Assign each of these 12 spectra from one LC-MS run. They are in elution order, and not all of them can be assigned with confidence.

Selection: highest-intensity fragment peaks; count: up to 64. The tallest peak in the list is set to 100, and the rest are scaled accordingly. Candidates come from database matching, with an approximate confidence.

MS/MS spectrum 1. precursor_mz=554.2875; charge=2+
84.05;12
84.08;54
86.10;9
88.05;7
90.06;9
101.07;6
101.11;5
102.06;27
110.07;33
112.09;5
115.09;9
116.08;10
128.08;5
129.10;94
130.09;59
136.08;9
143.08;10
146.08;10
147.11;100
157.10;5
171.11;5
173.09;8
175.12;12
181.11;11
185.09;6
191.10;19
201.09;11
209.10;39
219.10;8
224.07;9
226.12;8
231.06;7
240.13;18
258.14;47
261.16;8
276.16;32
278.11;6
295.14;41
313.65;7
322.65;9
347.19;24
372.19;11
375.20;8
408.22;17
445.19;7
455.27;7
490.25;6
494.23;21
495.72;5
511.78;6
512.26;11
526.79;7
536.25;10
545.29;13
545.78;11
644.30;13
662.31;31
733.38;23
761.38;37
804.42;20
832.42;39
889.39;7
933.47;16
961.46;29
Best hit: RETTSSVAEK - 0.80; alternatively something unlisted - 0.20
Labelled peaks:
84.05;12 "immonium E-H2O"
84.08;54 "immonium K-NH3"
86.10;9 "?"
88.05;7 "?"
90.06;9 "?"
101.07;6 "?"
101.11;5 "immonium K"
102.06;27 "immonium E"
110.07;33 "?"
112.09;5 "immonium R-NH3"
115.09;9 "?"
116.08;10 "?"
128.08;5 "?"
129.10;94 "y1-H2O"
130.09;59 "y1-NH3"
136.08;9 "?"
143.08;10 "?"
146.08;10 "?"
147.11;100 "y1"
157.10;5 "?"
171.11;5 "int VA"
173.09;8 "int AE-CO"
175.12;12 "?"
181.11;11 "?"
185.09;6 "?"
191.10;19 "?"
201.09;11 "int AE"
209.10;39 "?"
219.10;8 "?"
224.07;9 "?"
226.12;8 "?"
231.06;7 "?"
240.13;18 "?"
258.14;47 "y2-H2O"
261.16;8 "?"
276.16;32 "y2"
278.11;6 "?"
295.14;41 "?"
313.65;7 "?"
322.65;9 "b6-H2O^2"
347.19;24 "y3"
372.19;11 "b7-H2O^2"
375.20;8 "?"
408.22;17 "?"
445.19;7 "?"
455.27;7 "?"
490.25;6 "?"
494.23;21 "?"
495.72;5 "?"
511.78;6 "?"
512.26;11 "?"
526.79;7 "?"
536.25;10 "?"
545.29;13 "?"
545.78;11 "?"
644.30;13 "b6-H2O"
662.31;31 "b6"
733.38;23 "a7"
761.38;37 "b7"
804.42;20 "a8"
832.42;39 "b8"
889.39;7 "?"
933.47;16 "a9"
961.46;29 "b9"

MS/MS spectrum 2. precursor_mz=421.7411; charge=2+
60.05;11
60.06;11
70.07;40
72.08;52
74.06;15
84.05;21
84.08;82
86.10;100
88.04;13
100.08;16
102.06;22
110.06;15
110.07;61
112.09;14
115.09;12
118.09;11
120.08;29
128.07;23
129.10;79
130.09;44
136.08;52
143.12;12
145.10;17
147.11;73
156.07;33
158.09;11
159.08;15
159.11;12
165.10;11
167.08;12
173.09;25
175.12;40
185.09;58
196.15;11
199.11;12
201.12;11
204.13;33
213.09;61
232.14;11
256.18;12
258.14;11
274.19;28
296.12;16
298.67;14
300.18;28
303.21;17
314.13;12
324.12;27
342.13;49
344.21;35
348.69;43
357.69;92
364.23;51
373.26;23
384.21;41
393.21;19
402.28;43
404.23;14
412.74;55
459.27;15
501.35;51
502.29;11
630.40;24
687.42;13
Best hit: unidentified

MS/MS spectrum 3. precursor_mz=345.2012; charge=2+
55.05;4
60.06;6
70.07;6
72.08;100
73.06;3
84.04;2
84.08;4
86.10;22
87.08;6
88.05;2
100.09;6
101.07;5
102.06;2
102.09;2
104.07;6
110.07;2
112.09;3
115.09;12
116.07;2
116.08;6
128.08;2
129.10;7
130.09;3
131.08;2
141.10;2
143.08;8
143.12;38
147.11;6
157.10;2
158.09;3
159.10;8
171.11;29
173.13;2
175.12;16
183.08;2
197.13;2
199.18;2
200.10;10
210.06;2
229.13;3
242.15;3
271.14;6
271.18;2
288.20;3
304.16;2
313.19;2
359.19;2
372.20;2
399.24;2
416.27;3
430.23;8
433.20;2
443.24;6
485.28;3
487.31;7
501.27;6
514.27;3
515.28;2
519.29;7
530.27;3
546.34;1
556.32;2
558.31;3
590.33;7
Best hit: unassigned

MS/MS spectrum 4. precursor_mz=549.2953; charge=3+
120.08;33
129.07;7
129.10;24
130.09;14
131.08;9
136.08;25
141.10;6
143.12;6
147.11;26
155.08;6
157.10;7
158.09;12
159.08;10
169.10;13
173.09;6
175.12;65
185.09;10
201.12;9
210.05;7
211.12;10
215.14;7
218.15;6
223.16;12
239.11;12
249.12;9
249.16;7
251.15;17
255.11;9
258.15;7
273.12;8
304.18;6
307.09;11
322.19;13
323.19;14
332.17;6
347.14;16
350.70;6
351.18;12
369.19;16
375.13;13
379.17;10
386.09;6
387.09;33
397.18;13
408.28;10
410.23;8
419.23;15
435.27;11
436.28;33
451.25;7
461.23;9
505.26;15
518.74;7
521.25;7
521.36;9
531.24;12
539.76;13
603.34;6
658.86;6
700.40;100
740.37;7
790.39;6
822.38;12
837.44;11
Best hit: unidentified

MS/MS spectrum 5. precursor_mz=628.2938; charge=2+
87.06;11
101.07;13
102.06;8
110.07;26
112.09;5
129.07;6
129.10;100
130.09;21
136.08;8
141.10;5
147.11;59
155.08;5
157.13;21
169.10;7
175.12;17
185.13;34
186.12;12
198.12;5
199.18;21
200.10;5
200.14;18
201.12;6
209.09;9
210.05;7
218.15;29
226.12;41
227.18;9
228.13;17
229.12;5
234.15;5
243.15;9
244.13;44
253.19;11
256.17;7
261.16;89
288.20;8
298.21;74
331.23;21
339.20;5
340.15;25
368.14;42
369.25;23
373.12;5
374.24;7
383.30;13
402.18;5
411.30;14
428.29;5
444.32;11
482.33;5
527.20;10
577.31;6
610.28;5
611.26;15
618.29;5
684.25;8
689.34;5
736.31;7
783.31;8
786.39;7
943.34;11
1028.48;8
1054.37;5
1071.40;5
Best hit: no peptide assigned

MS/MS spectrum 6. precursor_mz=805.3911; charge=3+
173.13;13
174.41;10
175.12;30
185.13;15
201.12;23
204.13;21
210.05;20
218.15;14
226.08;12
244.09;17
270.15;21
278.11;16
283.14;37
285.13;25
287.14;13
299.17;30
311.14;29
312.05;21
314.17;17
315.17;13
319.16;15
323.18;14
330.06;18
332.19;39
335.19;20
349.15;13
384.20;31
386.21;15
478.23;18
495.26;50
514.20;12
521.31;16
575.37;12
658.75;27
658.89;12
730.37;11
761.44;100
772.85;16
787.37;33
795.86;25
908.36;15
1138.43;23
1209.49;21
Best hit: no confident match

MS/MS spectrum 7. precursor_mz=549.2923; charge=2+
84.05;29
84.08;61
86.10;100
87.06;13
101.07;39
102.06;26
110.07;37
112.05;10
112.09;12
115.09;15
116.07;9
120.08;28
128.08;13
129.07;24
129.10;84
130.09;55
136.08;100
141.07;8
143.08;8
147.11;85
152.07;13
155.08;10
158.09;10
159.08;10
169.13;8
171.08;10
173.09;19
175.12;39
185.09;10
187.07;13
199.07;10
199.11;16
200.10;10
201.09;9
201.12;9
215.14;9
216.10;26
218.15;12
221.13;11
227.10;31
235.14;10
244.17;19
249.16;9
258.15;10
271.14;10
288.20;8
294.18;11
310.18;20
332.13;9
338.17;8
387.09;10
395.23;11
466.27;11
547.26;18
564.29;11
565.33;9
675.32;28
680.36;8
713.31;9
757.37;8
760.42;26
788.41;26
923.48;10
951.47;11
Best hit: NRFEQLYK - 0.70; alternatively something unlisted - 0.30
Labelled peaks:
84.05;29 "immonium E-H2O"
84.08;61 "immonium K-NH3"
86.10;100 "immonium L/I"
87.06;13 "a1"
101.07;39 "immonium Q"
102.06;26 "immonium E"
110.07;37 "?"
112.05;10 "?"
112.09;12 "immonium R-NH3"
115.09;15 "?"
116.07;9 "?"
120.08;28 "immonium F"
128.08;13 "?"
129.07;24 "?"
129.10;84 "y1-H2O"
130.09;55 "y1-NH3"
136.08;100 "immonium Y"
141.07;8 "?"
143.08;8 "?"
147.11;85 "y1"
152.07;13 "?"
155.08;10 "?"
158.09;10 "?"
159.08;10 "?"
169.13;8 "?"
171.08;10 "?"
173.09;19 "?"
175.12;39 "?"
185.09;10 "?"
187.07;13 "?"
199.07;10 "?"
199.11;16 "?"
200.10;10 "?"
201.09;9 "?"
201.12;9 "?"
215.14;9 "?"
216.10;26 "?"
218.15;12 "?"
221.13;11 "?"
227.10;31 "?"
235.14;10 "?"
244.17;19 "?"
249.16;9 "?"
258.15;10 "?"
271.14;10 "?"
288.20;8 "?"
294.18;11 "?"
310.18;20 "y2"
332.13;9 "?"
338.17;8 "b5^2"
387.09;10 "?"
395.23;11 "?"
466.27;11 "?"
547.26;18 "b4"
564.29;11 "?"
565.33;9 "?"
675.32;28 "b5"
680.36;8 "y5"
713.31;9 "?"
757.37;8 "?"
760.42;26 "a6"
788.41;26 "b6"
923.48;10 "?"
951.47;11 "b7"

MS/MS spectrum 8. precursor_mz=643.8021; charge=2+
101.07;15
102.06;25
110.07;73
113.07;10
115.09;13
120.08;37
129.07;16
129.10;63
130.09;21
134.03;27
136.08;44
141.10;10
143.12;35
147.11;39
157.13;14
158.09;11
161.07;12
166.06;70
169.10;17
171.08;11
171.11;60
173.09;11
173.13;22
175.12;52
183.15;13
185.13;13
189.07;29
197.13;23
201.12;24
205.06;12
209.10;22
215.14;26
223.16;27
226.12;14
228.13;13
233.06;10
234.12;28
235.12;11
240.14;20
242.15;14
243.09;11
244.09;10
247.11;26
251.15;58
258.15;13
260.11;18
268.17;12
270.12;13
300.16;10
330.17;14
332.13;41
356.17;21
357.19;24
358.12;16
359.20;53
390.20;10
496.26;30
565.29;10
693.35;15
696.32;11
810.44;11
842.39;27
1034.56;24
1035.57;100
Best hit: unidentified

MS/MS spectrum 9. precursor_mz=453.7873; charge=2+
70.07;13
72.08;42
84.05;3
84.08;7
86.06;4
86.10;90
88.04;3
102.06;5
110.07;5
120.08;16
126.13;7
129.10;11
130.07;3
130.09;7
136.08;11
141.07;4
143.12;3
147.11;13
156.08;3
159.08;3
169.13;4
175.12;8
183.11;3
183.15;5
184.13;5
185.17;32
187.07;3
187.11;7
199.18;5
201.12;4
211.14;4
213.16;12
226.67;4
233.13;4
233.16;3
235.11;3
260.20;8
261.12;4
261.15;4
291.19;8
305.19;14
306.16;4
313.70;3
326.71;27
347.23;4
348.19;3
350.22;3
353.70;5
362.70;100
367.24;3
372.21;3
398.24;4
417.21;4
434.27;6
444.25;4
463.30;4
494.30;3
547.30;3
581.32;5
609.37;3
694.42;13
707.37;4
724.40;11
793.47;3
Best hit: IVLFSSLK - 0.98
Labelled peaks:
70.07;13 "?"
72.08;42 "immonium V"
84.05;3 "?"
84.08;7 "immonium K-NH3"
86.06;4 "?"
86.10;90 "immonium L/I"
88.04;3 "?"
102.06;5 "?"
110.07;5 "?"
120.08;16 "immonium F"
126.13;7 "?"
129.10;11 "y1-H2O"
130.07;3 "?"
130.09;7 "y1-NH3"
136.08;11 "?"
141.07;4 "?"
143.12;3 "?"
147.11;13 "y1"
156.08;3 "?"
159.08;3 "?"
169.13;4 "?"
175.12;8 "?"
183.11;3 "int SL-H2O"
183.15;5 "?"
184.13;5 "?"
185.17;32 "a2"
187.07;3 "?"
187.11;7 "?"
199.18;5 "?"
201.12;4 "int SL"
211.14;4 "?"
213.16;12 "b2"
226.67;4 "?"
233.13;4 "?"
233.16;3 "?"
235.11;3 "int FS"
260.20;8 "y2"
261.12;4 "?"
261.15;4 "?"
291.19;8 "?"
305.19;14 "?"
306.16;4 "?"
313.70;3 "?"
326.71;27 "?"
347.23;4 "y3"
348.19;3 "int LFS"
350.22;3 "?"
353.70;5 "?"
362.70;100 "?"
367.24;3 "?"
372.21;3 "?"
398.24;4 "?"
417.21;4 "?"
434.27;6 "y4"
444.25;4 "?"
463.30;4 "?"
494.30;3 "?"
547.30;3 "?"
581.32;5 "y5"
609.37;3 "?"
694.42;13 "y6"
707.37;4 "?"
724.40;11 "?"
793.47;3 "y7"

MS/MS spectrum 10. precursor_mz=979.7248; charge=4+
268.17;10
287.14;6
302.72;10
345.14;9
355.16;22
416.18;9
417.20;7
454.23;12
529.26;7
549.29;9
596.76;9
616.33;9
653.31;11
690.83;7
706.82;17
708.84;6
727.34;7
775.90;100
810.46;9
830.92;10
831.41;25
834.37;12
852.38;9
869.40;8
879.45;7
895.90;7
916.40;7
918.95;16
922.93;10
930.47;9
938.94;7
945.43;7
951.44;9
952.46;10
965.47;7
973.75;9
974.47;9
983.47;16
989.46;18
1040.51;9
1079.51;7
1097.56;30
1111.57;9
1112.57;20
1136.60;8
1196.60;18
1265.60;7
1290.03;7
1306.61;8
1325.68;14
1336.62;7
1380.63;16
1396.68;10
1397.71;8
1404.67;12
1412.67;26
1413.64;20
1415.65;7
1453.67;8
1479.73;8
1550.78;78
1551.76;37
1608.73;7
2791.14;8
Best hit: ALTNESFFQRADVEENVESAQPGAEVGTEHNAELVK - 0.90
Labelled peaks:
268.17;10 "b3-H2O"
287.14;6 "int SAQ"
302.72;10 "?"
345.14;9 "int TNE"
355.16;22 "int PGAE"
416.18;9 "int ESAQ"
417.20;7 "?"
454.23;12 "int PGAEV"
529.26;7 "b5"
549.29;9 "y10^2"
596.76;9 "?"
616.33;9 "?"
653.31;11 "?"
690.83;7 "b12^2"
706.82;17 "?"
708.84;6 "?"
727.34;7 "?"
775.90;100 "y15^2"
810.46;9 "y7"
830.92;10 "y16-H2O^2"
831.41;25 "y16-NH3^2"
834.37;12 "?"
852.38;9 "?"
869.40;8 "b15^2"
879.45;7 "?"
895.90;7 "?"
916.40;7 "?"
918.95;16 "y18^2"
922.93;10 "?"
930.47;9 "?"
938.94;7 "?"
945.43;7 "?"
951.44;9 "?"
952.46;10 "?"
965.47;7 "?"
973.75;9 "?"
974.47;9 "y19-H2O^2"
983.47;16 "y19^2"
989.46;18 "?"
1040.51;9 "?"
1079.51;7 "?"
1097.56;30 "y10"
1111.57;9 "?"
1112.57;20 "?"
1136.60;8 "?"
1196.60;18 "?"
1265.60;7 "?"
1290.03;7 "?"
1306.61;8 "?"
1325.68;14 "y12"
1336.62;7 "?"
1380.63;16 "b12"
1396.68;10 "?"
1397.71;8 "?"
1404.67;12 "?"
1412.67;26 "?"
1413.64;20 "?"
1415.65;7 "?"
1453.67;8 "?"
1479.73;8 "b13"
1550.78;78 "y15"
1551.76;37 "?"
1608.73;7 "?"
2791.14;8 "?"

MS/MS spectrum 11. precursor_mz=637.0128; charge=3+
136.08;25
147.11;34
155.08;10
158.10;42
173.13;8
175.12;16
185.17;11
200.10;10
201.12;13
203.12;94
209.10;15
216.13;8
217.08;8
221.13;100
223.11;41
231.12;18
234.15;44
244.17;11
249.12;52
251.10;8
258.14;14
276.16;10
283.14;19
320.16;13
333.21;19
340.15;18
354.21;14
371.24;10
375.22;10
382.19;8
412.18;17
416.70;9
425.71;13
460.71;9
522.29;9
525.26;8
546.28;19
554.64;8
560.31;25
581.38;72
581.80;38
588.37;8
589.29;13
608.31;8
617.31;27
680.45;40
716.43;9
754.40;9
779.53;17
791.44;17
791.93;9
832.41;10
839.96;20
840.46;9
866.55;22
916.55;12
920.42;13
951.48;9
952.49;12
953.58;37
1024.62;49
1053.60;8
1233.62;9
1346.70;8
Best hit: MVPGQELTHSIQAAIVSK - 0.99
Labelled peaks:
136.08;25 "?"
147.11;34 "y1"
155.08;10 "?"
158.10;42 "?"
173.13;8 "?"
175.12;16 "?"
185.17;11 "?"
200.10;10 "?"
201.12;13 "?"
203.12;94 "a2"
209.10;15 "?"
216.13;8 "y2-H2O"
217.08;8 "?"
221.13;100 "?"
223.11;41 "?"
231.12;18 "b2"
234.15;44 "y2"
244.17;11 "?"
249.12;52 "?"
251.10;8 "?"
258.14;14 "?"
276.16;10 "?"
283.14;19 "int PGQ"
320.16;13 "?"
333.21;19 "y3"
340.15;18 "?"
354.21;14 "?"
371.24;10 "?"
375.22;10 "?"
382.19;8 "?"
412.18;17 "int PGQE"
416.70;9 "?"
425.71;13 "?"
460.71;9 "?"
522.29;9 "?"
525.26;8 "int PGQEL"
546.28;19 "?"
554.64;8 "?"
560.31;25 "y16^3"
581.38;72 "?"
581.80;38 "?"
588.37;8 "y6"
589.29;13 "?"
608.31;8 "?"
617.31;27 "?"
680.45;40 "?"
716.43;9 "y7"
754.40;9 "y14-NH3^2"
779.53;17 "?"
791.44;17 "y15^2"
791.93;9 "?"
832.41;10 "?"
839.96;20 "y16^2"
840.46;9 "?"
866.55;22 "?"
916.55;12 "y9"
920.42;13 "?"
951.48;9 "?"
952.49;12 "?"
953.58;37 "?"
1024.62;49 "?"
1053.60;8 "y10"
1233.62;9 "?"
1346.70;8 "?"

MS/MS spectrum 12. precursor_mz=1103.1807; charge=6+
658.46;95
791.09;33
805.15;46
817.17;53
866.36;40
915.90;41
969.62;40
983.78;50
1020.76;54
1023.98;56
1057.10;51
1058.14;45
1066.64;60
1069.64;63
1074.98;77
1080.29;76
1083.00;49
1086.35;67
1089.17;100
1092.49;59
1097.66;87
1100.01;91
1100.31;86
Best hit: no reliable match

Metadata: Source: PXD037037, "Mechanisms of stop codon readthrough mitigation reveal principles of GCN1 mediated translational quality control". The study's record names Caenorhabditis elegans and Homo sapiens. Proteins were cut into peptides with trypsin. Precursors were fragmented using HCD; instrument: Q Exactive HF.